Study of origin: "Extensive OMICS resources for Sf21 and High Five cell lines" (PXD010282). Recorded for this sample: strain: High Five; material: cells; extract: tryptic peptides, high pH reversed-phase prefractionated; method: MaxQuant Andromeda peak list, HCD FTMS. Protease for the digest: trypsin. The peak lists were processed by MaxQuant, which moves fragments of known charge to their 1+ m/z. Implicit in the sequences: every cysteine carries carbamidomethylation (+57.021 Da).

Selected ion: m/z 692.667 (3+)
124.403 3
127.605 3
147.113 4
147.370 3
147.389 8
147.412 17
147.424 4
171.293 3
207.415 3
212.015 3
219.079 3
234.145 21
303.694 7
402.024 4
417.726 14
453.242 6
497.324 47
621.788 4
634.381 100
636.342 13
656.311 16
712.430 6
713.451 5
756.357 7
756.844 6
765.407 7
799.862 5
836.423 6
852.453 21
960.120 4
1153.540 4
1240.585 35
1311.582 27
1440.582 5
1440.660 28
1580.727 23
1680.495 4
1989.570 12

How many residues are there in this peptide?
It has 19 residues.

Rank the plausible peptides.
RLVQHMSASDDAEASMISK
Conf.: secure, 99%

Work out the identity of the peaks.
y1+ (147.113), internal MS (219.079), y2+ (234.145), b7-H2O++ (417.726), b8-H2O++ (453.242), b4+ (497.324), b5+ (634.381), y6+ (636.342), b12++ (656.311), b14++ (756.357), b15++ (799.862), y8+ (836.423), b7+ (852.453), b11+ (1240.585), y13+ (1311.582), b13+ (1440.660), b15-H2O+ (1580.727)

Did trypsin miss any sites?
1, on the C-terminal side of R1.

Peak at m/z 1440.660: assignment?
The m/z 1440.660 peak is b13+, meaning the first 13 residues (RLVQHMSASDDAE), charge 1+.

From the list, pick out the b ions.
b4, b5, b7, b11, b12, b13, b14 and b15.